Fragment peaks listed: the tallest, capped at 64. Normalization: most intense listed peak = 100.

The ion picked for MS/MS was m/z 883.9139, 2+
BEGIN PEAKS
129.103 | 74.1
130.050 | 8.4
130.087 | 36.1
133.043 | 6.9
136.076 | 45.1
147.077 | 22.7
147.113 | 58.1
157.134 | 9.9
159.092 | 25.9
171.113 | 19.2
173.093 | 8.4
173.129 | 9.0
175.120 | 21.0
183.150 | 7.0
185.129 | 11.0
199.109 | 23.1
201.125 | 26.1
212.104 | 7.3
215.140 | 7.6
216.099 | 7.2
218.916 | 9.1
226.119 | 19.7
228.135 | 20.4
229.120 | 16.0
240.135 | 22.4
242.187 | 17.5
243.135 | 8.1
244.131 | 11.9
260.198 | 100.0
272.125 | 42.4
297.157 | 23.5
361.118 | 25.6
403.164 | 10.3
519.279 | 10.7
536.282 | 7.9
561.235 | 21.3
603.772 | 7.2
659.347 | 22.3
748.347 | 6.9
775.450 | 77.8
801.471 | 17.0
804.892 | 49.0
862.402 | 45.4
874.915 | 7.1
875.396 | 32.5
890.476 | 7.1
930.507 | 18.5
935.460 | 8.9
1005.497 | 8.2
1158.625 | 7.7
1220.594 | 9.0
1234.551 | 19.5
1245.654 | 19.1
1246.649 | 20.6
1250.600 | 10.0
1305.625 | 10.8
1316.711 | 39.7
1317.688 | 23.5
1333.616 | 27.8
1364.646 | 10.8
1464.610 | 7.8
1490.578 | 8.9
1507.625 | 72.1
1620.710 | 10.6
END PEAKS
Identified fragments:
- y1, 147.11
- y2, 260.20
- y5, 519.28
- y8, 935.46
- y11, 1250.60
- y12, 1364.65
- y13++, 748.35
- y14++, 804.89
- b2, 272.13
- b3, 403.16
- b13, 1507.63
- b14, 1620.71
- y1-H2O, 129.10
- y1-NH3, 130.09
- y2-H2O, 242.19
- b13-NH3, 1490.58
- a2, 244.13
- prec-H2O++, 874.92
- prec-NH3++, 875.40
Hits:
  (carb)-DIMNSIDREMSGDLK	80%

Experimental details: The origin of the sample is Nematostella vectensis. The study asks how abiotic stress affects venom (toxin) production in the sea anemone Nematostella vectensis from populations along a latitudinal cline. For proteomics, female polyps from a Massachusetts and a North Carolina population were exposed to a combined stress (heat, salinity, UV) or kept at control conditions, and their proteomes were compared by label-free quantification, with control and stress samples run in pairs and technical triplicates. Digest: trypsin. Instrument: Q Exactive (fragmentation by HCD).